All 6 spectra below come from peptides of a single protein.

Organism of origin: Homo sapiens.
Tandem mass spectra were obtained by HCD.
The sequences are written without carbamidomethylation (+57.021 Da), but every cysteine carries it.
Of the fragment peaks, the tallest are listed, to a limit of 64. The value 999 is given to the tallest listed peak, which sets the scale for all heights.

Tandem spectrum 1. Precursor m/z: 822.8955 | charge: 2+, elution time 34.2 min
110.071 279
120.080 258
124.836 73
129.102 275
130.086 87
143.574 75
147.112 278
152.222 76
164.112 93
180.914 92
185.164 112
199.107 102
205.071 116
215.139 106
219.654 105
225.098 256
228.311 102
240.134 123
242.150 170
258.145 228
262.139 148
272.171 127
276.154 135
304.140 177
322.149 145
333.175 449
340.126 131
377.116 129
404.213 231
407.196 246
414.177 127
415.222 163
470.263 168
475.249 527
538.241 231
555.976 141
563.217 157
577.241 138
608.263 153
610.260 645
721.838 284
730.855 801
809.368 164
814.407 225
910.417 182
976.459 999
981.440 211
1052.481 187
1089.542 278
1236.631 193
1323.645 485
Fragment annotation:
147.11 y1 +K
276.15 y2 +E
333.18 y3 +G
404.21 y4 +A
475.25 y5 +A
976.46 y10
1089.54 y11 +I
1323.65 y13 +SF
730.86 y14++ +H
322.15 b3 +PSH
129.10 y1-H2O
130.09 y1-NH3
258.15 y2-H2O
721.84 y14-H2O++
304.14 b3-H2O
538.24 b5-H2O
225.10 internal-SH
242.15 internal-VAA
110.07 Imm-H
120.08 Imm-F
Call: PSHSFIGEESVAAGEK, probability 0.99

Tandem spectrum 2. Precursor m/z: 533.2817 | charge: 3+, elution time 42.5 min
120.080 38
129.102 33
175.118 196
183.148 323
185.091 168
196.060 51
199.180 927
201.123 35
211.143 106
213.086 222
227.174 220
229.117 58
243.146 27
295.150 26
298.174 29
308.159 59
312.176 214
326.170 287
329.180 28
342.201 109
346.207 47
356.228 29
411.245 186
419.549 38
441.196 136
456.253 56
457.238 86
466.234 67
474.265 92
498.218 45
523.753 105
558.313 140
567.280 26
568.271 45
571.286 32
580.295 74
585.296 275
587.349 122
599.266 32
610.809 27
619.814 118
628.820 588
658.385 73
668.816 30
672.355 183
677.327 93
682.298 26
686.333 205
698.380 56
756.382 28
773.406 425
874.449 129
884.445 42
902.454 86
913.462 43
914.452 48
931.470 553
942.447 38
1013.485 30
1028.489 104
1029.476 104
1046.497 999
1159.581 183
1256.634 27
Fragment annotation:
175.12 y1 +R
312.18 y2 +H
411.25 y3 +V
558.31 y4 +F
672.36 y5 +N
773.41 y6 +T
874.45 y7 +T
931.47 y8 +G
466.23 y8++
1046.50 y9 +D
523.75 y9++
1159.58 y10 +I
580.30 y10++
1256.63 y11 +P
628.82 y11++
419.55 y11+++
686.33 y12++ +D
227.17 b2 +II
342.20 b3 +D
295.15 y2-NH3
756.38 y6-NH3
913.46 y8-H2O
914.45 y8-NH3
457.24 y8-H2O++
1028.49 y9-H2O
1029.48 y9-NH3
571.29 y10-H2O++
619.81 y11-H2O++
677.33 y12-H2O++
199.18 a2
183.15 internal-PI-CO
185.09 internal-DP-CO
201.12 internal-ID-CO
211.14 internal-PI
213.09 internal-DP
229.12 internal-ID
326.17 internal-IDP
441.20 internal-DPID
120.08 Imm-F
Call: IIDPIDGTTNFVHR, probability 0.99

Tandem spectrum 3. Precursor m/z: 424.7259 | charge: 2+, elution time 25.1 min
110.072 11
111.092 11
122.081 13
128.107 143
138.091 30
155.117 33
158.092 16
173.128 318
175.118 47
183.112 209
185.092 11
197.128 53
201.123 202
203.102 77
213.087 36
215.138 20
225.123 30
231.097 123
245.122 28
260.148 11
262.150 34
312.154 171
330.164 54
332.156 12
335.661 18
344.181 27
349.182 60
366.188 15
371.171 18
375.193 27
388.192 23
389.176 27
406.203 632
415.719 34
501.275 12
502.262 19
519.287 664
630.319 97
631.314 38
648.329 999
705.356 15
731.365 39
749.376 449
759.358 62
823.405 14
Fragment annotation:
175.12 y1 +R
262.15 y2 +S
349.18 y3 +S
406.20 y4 +G
519.29 y5 +L
260.15 y5++
648.33 y6 +E
749.38 y7 +T
375.19 y7++
201.12 b2 +VT
330.16 b3 +E
158.09 y1-NH3
245.12 y2-NH3
332.16 y3-NH3
388.19 y4-H2O
389.18 y4-NH3
501.28 y5-H2O
502.26 y5-NH3
630.32 y6-H2O
731.37 y7-H2O
366.19 y7-H2O++
183.11 b2-H2O
312.15 b3-H2O
173.13 a2
415.72 precursor-H2O++
203.10 internal-TE-CO
213.09 internal-TE-H2O
231.10 internal-TE
344.18 internal-TEL
Call: VTELGSSR, probability 0.99

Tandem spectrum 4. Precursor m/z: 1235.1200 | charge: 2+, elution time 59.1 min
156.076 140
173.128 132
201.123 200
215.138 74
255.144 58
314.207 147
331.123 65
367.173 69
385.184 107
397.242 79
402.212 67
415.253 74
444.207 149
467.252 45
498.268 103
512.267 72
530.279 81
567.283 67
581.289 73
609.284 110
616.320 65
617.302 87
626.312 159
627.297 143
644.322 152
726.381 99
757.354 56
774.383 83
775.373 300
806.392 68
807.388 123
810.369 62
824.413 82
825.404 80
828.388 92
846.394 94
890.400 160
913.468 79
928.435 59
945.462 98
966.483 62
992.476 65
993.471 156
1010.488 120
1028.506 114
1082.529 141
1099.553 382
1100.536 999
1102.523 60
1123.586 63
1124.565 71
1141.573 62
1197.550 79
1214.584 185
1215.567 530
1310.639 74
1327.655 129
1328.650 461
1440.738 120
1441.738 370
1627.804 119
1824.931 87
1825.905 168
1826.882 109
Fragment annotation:
156.08 y1 +H
255.14 y2 +V
402.21 y3 +F
617.30 y5 +TN
775.37 y7 +GT
890.40 y8 +D
1100.54 y10 +PI
1215.57 y11 +D
1328.65 y12 +I
1441.74 y13 +I
1627.80 y14 +W
1825.91 y16 +PT
913.47 y16++
201.12 b2 +SI
314.21 b3 +L
415.25 b4 +T
530.28 b5 +D
644.32 b6 +N
1028.51 b9 +PTW
1141.57 b10 +I
757.35 y7-H2O
1082.53 y10-H2O
1197.55 y11-H2O
1310.64 y12-H2O
397.24 b4-H2O
512.27 b5-H2O
626.31 b6-H2O
627.30 b6-NH3
824.41 b8-H2O
825.40 b8-NH3
1010.49 b9-H2O
1123.59 b10-H2O
1124.57 b10-NH3
173.13 a2
215.14 internal-LT
331.12 internal-TDN
367.17 internal-PTW-H2O
385.18 internal-PTW
444.21 internal-LTDN
498.27 internal-PTWI
726.38 internal-PTWIID
Call: SILTDNPTWIIDPIDGTTNFVH, probability 0.99

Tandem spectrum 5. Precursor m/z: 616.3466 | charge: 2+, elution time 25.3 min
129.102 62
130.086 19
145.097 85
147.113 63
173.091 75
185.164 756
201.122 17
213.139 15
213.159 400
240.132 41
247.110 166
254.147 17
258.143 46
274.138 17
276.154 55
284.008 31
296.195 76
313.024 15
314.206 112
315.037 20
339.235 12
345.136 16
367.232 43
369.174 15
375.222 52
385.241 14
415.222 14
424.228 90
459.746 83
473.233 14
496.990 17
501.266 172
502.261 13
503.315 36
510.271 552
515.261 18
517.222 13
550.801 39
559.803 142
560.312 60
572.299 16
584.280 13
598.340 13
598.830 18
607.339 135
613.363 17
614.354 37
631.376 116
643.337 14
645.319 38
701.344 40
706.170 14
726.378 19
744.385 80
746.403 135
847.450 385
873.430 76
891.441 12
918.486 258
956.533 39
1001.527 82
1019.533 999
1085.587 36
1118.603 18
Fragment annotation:
147.11 y1 +K
276.15 y2 +E
375.22 y3 +V
503.32 y4 +K
631.38 y5 +Q
746.40 y6 +D
847.45 y7 +T
424.23 y7++
918.49 y8 +A
459.75 y8++
1019.53 y9 +T
510.27 y9++
1118.60 y10 +V
559.80 y10++
213.16 b2 +LV
314.21 b3 +T
385.24 b4 +A
956.53 b9
1085.59 b10 +E
129.10 y1-H2O
130.09 y1-NH3
258.14 y2-H2O
613.36 y5-H2O
614.35 y5-NH3
415.22 y7-H2O++
1001.53 y9-H2O
501.27 y9-H2O++
550.80 y10-H2O++
296.20 b3-H2O
367.23 b4-H2O
185.16 a2
607.34 precursor-H2O++
145.10 internal-TA-CO
173.09 internal-TA
201.12 internal-VT
274.14 internal-TAT
345.14 internal-TDQ
473.23 internal-TDQK
Call: LVTATDQKVEK, probability 0.99

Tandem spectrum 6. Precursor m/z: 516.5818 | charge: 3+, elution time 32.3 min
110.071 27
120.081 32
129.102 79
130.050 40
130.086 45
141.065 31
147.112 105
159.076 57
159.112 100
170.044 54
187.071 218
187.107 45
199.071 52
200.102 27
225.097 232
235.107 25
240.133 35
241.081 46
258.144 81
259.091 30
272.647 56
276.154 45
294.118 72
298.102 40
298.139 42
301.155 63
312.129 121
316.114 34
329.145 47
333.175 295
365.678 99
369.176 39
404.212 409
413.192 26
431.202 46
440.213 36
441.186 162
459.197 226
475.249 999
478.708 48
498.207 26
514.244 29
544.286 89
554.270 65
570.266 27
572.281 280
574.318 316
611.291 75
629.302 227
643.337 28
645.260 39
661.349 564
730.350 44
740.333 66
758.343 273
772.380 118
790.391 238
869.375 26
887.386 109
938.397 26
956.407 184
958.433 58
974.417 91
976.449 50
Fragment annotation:
147.11 y1 +K
276.15 y2 +E
333.18 y3 +G
404.21 y4 +A
475.25 y5 +A
574.32 y6 +V
661.35 y7 +S
790.39 y8 +E
976.45 y10 +GE
225.10 b2 +SH
312.13 b3 +S
459.20 b4 +F
572.28 b5 +I
629.30 b6 +G
758.34 b7 +E
887.39 b8 +E
974.42 b9 +S
129.10 y1-H2O
130.09 y1-NH3
258.14 y2-H2O
643.34 y7-H2O
772.38 y8-H2O
294.12 b3-H2O
441.19 b4-H2O
554.27 b5-H2O
611.29 b6-H2O
740.33 b7-H2O
869.38 b8-H2O
956.41 b9-H2O
478.71 b9-H2O++
431.20 a4
544.29 a5
730.35 a7
159.08 internal-GE-CO
159.11 internal-SV-CO
187.07 internal-GE
187.11 internal-SV
200.10 internal-AAG
235.11 internal-SF
241.08 internal-EE-H2O
259.09 internal-EE
298.10 internal-GEE-H2O
316.11 internal-GEE
329.15 internal-AAGE
110.07 Imm-H
120.08 Imm-F
Call: SHSFIGEESVAAGEK, probability 0.98

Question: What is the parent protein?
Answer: Inositol monophosphatase 1 (IMPA1, P29218).

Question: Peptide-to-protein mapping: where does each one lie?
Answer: LVTATDQKVEK (42-52), PSHSFIGEESVAAGEK (63-78), SHSFIGEESVAAGEK (64-78), SILTDNPTWIIDPIDGTTNFVH (79-100), IIDPIDGTTNFVHR (88-101), VTELGSSR (160-167).

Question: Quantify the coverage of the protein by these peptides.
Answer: Covered: 58 of 277 residues = 21%.